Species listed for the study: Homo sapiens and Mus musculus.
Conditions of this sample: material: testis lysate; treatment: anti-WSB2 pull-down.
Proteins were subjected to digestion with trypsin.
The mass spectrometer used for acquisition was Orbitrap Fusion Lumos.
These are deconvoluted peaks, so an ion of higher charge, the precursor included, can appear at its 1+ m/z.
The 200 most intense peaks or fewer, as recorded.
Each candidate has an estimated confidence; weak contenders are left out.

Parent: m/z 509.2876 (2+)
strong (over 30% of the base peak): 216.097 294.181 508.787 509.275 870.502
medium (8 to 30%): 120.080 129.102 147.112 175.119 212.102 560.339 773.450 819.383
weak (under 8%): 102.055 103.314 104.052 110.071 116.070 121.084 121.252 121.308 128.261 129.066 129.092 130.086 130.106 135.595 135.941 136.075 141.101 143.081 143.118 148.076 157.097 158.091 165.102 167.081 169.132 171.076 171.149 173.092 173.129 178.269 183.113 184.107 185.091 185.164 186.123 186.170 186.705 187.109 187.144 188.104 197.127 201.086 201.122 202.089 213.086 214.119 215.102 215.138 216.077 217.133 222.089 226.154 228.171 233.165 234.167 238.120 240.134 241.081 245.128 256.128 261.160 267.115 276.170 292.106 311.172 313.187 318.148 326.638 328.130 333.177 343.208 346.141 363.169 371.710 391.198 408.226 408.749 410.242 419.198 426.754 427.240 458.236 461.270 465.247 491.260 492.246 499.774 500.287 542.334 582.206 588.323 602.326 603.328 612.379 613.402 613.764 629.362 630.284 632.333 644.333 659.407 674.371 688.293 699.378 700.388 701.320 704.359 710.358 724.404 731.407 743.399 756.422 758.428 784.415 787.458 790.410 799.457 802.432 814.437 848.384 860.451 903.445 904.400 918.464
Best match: FPNVVKGEK, very high, 99%
Mods: none; Chemical formula: C47H76N12O13; Theoretical neutral mass: 1016.5655 Da; Mass error: -4.7 ppm; Intensity explained: 27%; From protein: Tropomodulin-3 (Tmod3, Q9JHJ0); Organism: Mus musculus
Peak identities: 870.502 is y8, 120.080 is Imm-F, 773.450 is y7, 129.102 is y1-H2O, 147.112 is y1, 560.339 is y5, 659.407 is y6, 461.270 is y4, 311.172 is int PNV, 217.133 is a2, 130.086 is y1-NH3, 333.177 is y3, 427.240 is y8-NH3^2, 426.754 is y8-H2O^2, 756.422 is y7-NH3, 458.236 is b4, 245.128 is b2, 343.208 is b6^2, 410.242 is int PNVV, 313.187 is int NVV, 102.055 is Imm-E, 542.334 is y5-H2O, 500.287 is parent-H2O^2, 130.106 is y1-H2O isotope, 121.084 is Imm-F isotope